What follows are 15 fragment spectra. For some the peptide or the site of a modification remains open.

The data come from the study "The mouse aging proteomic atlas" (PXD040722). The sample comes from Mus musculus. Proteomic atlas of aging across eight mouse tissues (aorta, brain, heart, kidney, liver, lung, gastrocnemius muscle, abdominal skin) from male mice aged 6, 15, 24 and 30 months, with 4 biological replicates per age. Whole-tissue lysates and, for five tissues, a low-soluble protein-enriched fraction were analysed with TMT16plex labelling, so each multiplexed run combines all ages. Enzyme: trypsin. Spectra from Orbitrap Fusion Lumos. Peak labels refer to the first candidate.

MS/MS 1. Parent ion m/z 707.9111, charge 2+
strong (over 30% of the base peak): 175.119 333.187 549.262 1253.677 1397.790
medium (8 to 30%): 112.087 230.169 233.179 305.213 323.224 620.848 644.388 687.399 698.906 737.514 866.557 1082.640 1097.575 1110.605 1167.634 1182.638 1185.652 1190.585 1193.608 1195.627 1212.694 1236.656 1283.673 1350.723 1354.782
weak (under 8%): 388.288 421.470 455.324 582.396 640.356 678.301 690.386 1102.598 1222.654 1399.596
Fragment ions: 175.119 is y1, 333.187 is y3, 549.262 is y5, 678.301 is y6, 737.514 is b1, 866.557 is b2, 1082.640 is b4, 620.848 is b6++, 698.906 is precursor-H2O++, 112.087 is imm R-NH3, 305.213 is whole tag
First choice: (+304.21)-K(+304.21)ESEASR
Probability: 0.70
Competing matches: another sequence or form (prob. 0.30)
Measured neutral mass: 1413.808 Da

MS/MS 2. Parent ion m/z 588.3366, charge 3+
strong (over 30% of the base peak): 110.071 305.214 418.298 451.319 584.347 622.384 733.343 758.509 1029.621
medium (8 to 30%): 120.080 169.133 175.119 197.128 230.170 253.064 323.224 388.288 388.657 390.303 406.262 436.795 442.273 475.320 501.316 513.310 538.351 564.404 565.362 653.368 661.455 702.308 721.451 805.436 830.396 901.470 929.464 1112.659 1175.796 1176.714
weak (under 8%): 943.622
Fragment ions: 451.319 is y1, 565.362 is y2, 622.384 is y3, 721.451 is y4, 442.273 is b1, 513.310 is b2, 584.347 is b3, 733.343 is b4, 830.396 is b5, 929.464 is b6, 901.470 is a6, 110.071 is imm H, 305.214 is whole tag
First choice: [+304.2071]-HAAC[+45.9877]PVLVGNK[+304.2071]
Probability: 0.90
Protein: Prolyl 4-hydroxylase subunit alpha-1 (P4ha1, Q60715); Residues: 500-510; Measured neutral mass: 1761.988 Da

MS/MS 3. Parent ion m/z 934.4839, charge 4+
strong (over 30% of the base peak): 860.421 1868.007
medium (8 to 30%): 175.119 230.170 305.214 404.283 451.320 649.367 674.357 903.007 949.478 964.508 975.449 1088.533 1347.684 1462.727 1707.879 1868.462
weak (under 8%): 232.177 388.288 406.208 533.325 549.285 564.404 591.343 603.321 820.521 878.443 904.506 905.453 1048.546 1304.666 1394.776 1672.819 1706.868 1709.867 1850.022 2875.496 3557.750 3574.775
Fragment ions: 175.119 is y1, 603.321 is y5, 674.357 is y6, 860.421 is y8, 975.449 is y9, 1088.533 is y10, 404.283 is b1, 533.325 is b2, 905.453 is b5, 1394.776 is b7, 1672.819 is b9, 2875.496 is b17, 305.214 is whole tag
First choice: [+304.2071]-VENEEGK[+304.2071]C[+45.9877]EVTEVNK[+304.2071]LDGEASINNR
Probability: 0.90
Protein: Activator of 90 kDa heat shock protein ATPase homolog 1 (Ahsa1, Q8BK64); Residues: 49-73; Measured neutral mass: 3733.906 Da

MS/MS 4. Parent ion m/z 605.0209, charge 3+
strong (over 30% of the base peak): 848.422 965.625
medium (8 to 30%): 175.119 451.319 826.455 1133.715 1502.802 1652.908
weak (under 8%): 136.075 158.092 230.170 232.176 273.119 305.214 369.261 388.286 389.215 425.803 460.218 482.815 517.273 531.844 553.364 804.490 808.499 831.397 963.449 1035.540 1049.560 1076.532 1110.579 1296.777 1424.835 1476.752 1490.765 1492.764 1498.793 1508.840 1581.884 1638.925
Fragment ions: 175.119 is y1, 389.215 is y3, 517.273 is y4, 848.422 is y7, 963.449 is y8, 1076.532 is y9, 369.261 is b1++, 425.803 is b2++, 965.625 is b3, 531.844 is b4++, 1133.715 is b5, 1296.777 is b6, 1424.835 is b7, 1638.925 is b9, 158.092 is y1-NH3, 273.119 is y2-NH3, 831.397 is y7-NH3, 460.218 is internal-PAYQ, 136.075 is imm Y, 305.214 is whole tag
First choice: (+304.21)-K(+304.21)LDPAYQVDR
Probability: 0.99
Protein: Myosin-binding protein C, fast-type (Mybpc2, Q5XKE0); Residues: 256-265; Measured neutral mass: 1812.041 Da

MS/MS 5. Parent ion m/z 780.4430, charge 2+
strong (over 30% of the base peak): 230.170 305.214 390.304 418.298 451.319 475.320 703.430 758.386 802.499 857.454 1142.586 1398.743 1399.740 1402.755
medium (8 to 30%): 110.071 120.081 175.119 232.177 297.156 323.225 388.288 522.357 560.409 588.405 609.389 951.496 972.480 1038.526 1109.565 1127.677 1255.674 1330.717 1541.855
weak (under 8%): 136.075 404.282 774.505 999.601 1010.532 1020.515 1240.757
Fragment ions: 451.319 is y1, 522.357 is y2, 609.389 is y3, 758.386 is y4, 857.454 is y5, 972.480 is y6, 1142.586 is y8, 418.298 is b1, 475.320 is b2, 588.405 is b3, 703.430 is b4, 802.499 is b5, 951.496 is b6, 1038.526 is b7, 1109.565 is b8, 1020.515 is b7-H2O, 390.304 is a1, 560.409 is a3, 774.505 is a5, 1010.532 is a7, 305.214 is whole tag
First choice: [+304.2071]-LGLDVC[+45.9877]SAK[+304.2071]
Probability: 0.90
Protein: Trans-L-3-hydroxyproline dehydratase (L3hypdh, Q9CXA2); Residues: 200-208; Measured neutral mass: 1558.871 Da

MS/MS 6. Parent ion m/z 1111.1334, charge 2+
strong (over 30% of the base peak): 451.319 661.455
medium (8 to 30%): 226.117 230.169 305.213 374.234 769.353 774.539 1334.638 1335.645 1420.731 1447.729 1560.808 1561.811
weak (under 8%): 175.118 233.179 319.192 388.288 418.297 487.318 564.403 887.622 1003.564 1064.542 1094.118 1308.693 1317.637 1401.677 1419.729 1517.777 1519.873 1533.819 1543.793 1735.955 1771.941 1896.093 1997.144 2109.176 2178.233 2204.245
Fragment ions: 451.319 is y1, 564.403 is y2, 661.455 is y3, 774.539 is y4, 887.622 is y5, 1334.638 is b10, 1447.729 is b11, 1560.808 is b12, 1419.729 is a11, 305.213 is whole tag
First choice: [+304.2071]-C[+45.9877]VQDPSSGLPLLPLK[+304.2071]
Probability: 0.90
Protein: Epiplakin (Eppk1, Q8R0W0); Residues: 225-239; Measured neutral mass: 2220.252 Da

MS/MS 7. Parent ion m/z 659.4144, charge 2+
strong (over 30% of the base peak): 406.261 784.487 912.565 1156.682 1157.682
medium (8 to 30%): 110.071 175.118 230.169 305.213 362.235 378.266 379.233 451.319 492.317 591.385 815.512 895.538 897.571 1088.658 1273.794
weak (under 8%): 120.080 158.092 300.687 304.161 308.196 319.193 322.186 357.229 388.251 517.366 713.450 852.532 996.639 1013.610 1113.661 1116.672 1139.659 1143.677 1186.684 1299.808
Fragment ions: 175.118 is y1, 322.186 is y2, 815.512 is y7, 912.565 is y8, 406.261 is b1, 713.450 is b4, 784.487 is b5, 897.571 is b6, 996.639 is b7, 158.092 is y1-NH3, 895.538 is y8-NH3, 378.266 is a1, 308.196 is internal-PPL, 379.233 is internal-PPLA, 492.317 is internal-PPLAL, 591.385 is internal-PPLALV, 120.080 is imm F, 305.213 is whole tag
First choice: (+304.21)-TPPLALVFR
Probability: 0.99
Measured neutral mass: 1316.814 Da

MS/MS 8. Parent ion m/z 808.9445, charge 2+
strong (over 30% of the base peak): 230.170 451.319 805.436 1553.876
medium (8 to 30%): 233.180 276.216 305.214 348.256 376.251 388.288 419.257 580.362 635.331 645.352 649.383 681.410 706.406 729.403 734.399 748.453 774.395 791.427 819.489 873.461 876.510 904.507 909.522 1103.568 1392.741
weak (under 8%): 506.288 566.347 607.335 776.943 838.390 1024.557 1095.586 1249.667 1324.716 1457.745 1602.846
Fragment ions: 451.319 is y1, 566.347 is y2, 419.257 is b1, 506.288 is b2, 635.331 is b3, 734.399 is b4, 805.436 is b5, 904.507 is b6, 649.383 is y3-CH4SO, 748.453 is y4-CH4SO, 819.489 is y5-CH4SO, 607.335 is a3, 706.406 is a4, 876.510 is a6, 776.943 is precursor-CH4SO++, 305.214 is whole tag
First choice: (+304.21)-NSEVAVM(+15.99)DK(+304.21)
Probability: 0.99
Measured neutral mass: 1615.874 Da

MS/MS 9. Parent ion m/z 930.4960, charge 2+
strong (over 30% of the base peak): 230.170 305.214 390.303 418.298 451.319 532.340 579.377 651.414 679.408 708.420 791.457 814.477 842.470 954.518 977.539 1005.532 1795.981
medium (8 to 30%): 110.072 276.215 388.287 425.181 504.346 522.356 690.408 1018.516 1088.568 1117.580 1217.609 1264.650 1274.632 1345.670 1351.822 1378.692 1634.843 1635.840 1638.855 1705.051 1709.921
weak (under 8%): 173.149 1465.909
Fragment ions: 451.319 is y1, 522.356 is y2, 579.377 is y3, 708.420 is y4, 1018.516 is y6, 418.298 is b1, 532.340 is b2, 679.408 is b3, 842.470 is b4, 1005.532 is b5, 690.408 is y4-H2O, 791.457 is y5-CH4SO, 954.518 is y6-CH4SO, 1117.580 is y7-CH4SO, 1264.650 is y8-CH4SO, 1378.692 is y9-CH4SO, 1088.568 is b6-CH4SO, 1217.609 is b7-CH4SO, 1274.632 is b8-CH4SO, 1345.670 is b9-CH4SO, 390.303 is a1, 504.346 is a2, 651.414 is a3, 814.477 is a4, 977.539 is a5, 425.181 is internal-NFY, 305.214 is whole tag
First choice: (+304.21)-INFYYM(+15.99)EGAK(+304.21)
Probability: 0.99
Protein: Sodium channel protein type 7 subunit alpha (Scn7a, B1AYL1); Residues: 294-303; Measured neutral mass: 1858.977 Da

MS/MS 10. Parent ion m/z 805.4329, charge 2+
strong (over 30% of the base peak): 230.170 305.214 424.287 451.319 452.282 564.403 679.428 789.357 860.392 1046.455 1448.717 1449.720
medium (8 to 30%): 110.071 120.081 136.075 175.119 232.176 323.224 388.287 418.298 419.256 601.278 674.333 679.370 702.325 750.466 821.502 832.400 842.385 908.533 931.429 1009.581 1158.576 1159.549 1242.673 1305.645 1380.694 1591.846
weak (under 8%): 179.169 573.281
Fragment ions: 451.319 is y1, 564.403 is y2, 679.428 is y3, 750.466 is y4, 821.502 is y5, 908.533 is y6, 1009.581 is y7, 1158.576 is y8, 452.282 is b1, 601.278 is b2, 702.325 is b3, 789.357 is b4, 860.392 is b5, 931.429 is b6, 1046.455 is b7, 1159.549 is b8, 842.385 is b5-H2O, 424.287 is a1, 573.281 is a2, 674.333 is a3, 832.400 is a5, 120.081 is imm F, 305.214 is whole tag
First choice: [+304.2071]-FC[+45.9877]TSAADLK[+304.2071]
Probability: 0.90
Protein: Nucleoporin Nup37 (Nup37, Q9CWU9); Residues: 95-103; Measured neutral mass: 1608.851 Da

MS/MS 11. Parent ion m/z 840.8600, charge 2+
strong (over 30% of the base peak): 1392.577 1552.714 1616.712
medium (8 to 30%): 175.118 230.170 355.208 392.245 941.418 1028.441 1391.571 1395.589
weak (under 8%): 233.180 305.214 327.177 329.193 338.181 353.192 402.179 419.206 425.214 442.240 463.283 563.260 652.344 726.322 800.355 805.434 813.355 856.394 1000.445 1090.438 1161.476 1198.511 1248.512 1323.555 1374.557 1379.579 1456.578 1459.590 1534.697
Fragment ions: 175.118 is y1, 419.206 is y3, 392.245 is b1, 463.283 is b2, 726.322 is b4, 813.355 is b5, 941.418 is b6, 1028.441 is b7, 355.208 is y3-CH4SO, 402.179 is y3-NH3, 442.240 is y4-CH4SO, 1198.511 is b9-CH4SO, 1000.445 is a7, 305.214 is whole tag
First choice: [+304.2071]-SAC[+45.9877]NSQSM[+15.9949]SPM[+15.9949]R
Probability: 0.90
Protein: Growth factor receptor-bound protein 14 (Grb14, Q9JLM9); Residues: 356-367; Measured neutral mass: 1679.705 Da

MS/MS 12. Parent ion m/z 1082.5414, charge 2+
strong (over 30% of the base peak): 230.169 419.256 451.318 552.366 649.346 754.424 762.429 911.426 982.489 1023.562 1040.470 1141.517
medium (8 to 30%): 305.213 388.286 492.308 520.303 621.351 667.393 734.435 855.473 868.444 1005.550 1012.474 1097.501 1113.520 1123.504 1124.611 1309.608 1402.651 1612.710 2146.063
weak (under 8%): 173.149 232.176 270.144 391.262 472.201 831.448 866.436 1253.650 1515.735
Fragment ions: 451.318 is y1, 552.366 is y2, 667.393 is y3, 754.424 is y4, 855.473 is y5, 1023.562 is y7, 1124.611 is y8, 1253.650 is y9, 1402.651 is y10, 1515.735 is y11, 419.256 is b1, 520.303 is b2, 649.346 is b3, 762.429 is b4, 911.426 is b5, 1040.470 is b6, 1141.517 is b7, 1309.608 is b9, 1612.710 is b12, 1005.550 is y7-H2O, 1123.504 is b7-H2O, 391.262 is a1, 492.308 is a2, 621.351 is a3, 734.435 is a4, 1012.474 is a6, 1113.520 is a7, 270.144 is internal-TPA, 472.201 is internal-PATSD, 305.213 is whole tag
First choice: [+304.2071]-NTELC[+45.9877]ETPATSDTK[+304.2071]
Probability: 0.90
Protein: UBX domain-containing protein 4 (Ubxn4, A0A0R4J078); Residues: 150-163; Measured neutral mass: 2163.068 Da

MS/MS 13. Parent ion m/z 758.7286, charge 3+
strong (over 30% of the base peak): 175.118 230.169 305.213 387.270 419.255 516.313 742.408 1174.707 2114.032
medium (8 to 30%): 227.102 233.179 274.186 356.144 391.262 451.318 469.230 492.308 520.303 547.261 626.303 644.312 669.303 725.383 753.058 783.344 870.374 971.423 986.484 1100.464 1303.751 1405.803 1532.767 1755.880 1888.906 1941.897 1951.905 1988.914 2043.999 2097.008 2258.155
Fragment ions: 175.118 is y1, 274.186 is y2, 387.270 is y3, 516.313 is y4, 742.408 is y6, 1174.707 is y7, 1303.751 is y8, 419.255 is b1, 520.303 is b2, 669.303 is b3, 783.344 is b4, 870.374 is b5, 971.423 is b6, 1100.464 is b7, 1532.767 is b8, 725.383 is y6-NH3, 391.262 is a1, 492.308 is a2, 753.058 is precursor-NH3+++, 227.102 is internal-PE, 356.144 is internal-PEE, 469.230 is internal-PEEL, 305.213 is whole tag
First choice: [+304.2071]-NTC[+45.9877]NSTEK[+304.2071]PEELVR
Probability: 0.90
Protein: CapZ-interacting protein (Rcsd1, Q3UZA1); Residues: 242-255; Measured neutral mass: 2273.164 Da

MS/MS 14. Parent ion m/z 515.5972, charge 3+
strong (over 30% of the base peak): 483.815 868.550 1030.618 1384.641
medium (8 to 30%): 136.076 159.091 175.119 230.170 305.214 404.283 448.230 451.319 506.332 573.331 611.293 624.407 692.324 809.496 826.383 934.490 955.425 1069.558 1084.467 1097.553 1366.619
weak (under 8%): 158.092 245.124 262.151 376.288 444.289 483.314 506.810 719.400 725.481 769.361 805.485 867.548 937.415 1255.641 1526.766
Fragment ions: 175.119 is y1, 262.151 is y2, 448.230 is y3, 611.293 is y4, 769.361 is y6, 826.383 is y7, 955.425 is y8, 1084.467 is y9, 719.400 is b3, 934.490 is b6, 1097.553 is b7, 158.092 is y1-NH3, 245.124 is y2-NH3, 937.415 is y8-H2O, 573.331 is b2-NH3, 1069.558 is a7, 136.076 is imm Y, 159.091 is imm W, 305.214 is whole tag
First choice: (+304.21)-REEGGTYWSR
Probability: 0.99
Protein: Titin (Ttn, A2ASS6); Residues: 17427-17436; Measured neutral mass: 1543.770 Da

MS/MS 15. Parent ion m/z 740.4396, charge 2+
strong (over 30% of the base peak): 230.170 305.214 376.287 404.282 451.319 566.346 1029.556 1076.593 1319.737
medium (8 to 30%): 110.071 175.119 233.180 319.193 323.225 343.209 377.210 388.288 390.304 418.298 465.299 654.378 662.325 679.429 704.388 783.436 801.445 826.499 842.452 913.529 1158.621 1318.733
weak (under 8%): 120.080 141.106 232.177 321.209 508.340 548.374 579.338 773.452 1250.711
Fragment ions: 451.319 is y1, 566.346 is y2, 679.429 is y3, 826.499 is y4, 913.529 is y5, 1076.593 is y6, 404.282 is b1, 654.378 is b3, 801.445 is b4, 1029.556 is b6, 783.436 is b4-H2O, 376.287 is a1, 773.452 is a4, 120.080 is imm F, 305.214 is whole tag
First choice: (+304.21)-VYSFLDK(+304.21)
Probability: 0.99
Protein: Nucleoporin NUP188 (Nup188, Q6ZQH8); Residues: 464-470; Measured neutral mass: 1478.865 Da